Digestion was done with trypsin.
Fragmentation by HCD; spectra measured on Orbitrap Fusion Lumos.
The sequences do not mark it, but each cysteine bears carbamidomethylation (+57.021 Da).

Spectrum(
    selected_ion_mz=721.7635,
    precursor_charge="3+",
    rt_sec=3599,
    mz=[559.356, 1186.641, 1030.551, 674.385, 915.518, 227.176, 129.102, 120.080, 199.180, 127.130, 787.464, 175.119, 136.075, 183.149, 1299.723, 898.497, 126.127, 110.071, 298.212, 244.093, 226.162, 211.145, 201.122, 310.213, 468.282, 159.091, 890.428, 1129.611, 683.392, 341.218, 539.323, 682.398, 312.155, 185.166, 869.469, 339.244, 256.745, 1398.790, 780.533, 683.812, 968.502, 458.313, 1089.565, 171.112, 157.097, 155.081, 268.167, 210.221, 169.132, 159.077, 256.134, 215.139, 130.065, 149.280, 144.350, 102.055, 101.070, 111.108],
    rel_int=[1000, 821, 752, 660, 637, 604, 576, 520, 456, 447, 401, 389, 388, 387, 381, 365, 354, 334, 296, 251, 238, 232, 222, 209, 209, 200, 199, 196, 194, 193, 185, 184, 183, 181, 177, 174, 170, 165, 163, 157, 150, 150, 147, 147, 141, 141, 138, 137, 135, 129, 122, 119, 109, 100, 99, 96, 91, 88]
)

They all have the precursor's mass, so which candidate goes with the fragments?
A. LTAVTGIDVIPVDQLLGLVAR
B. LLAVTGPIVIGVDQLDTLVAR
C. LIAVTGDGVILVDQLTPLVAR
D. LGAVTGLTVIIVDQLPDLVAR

B fits best.

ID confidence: 99%
What each peak is: 559.356 y5, 1186.641 y11, 1030.551 y9, 674.385 y6, 915.518 y8, 227.176 b2, 129.102 internal GV-28, 199.180 a2, 787.464 y7, 175.119 y1, 183.149 internal PI-28, 1299.723 y12, 898.497 y8-17, 298.212 b3, 244.093 internal DQ, 211.145 internal PI, 201.122 internal VT, 310.213 internal PIV, 1129.611 y10, 1398.790 y13, 458.313 y4, 171.112 internal AV, 157.097 internal GV, 155.081 internal GP, 268.167 internal GPI, 159.077 internal TG, 215.139 internal TL, 101.070 imm. Q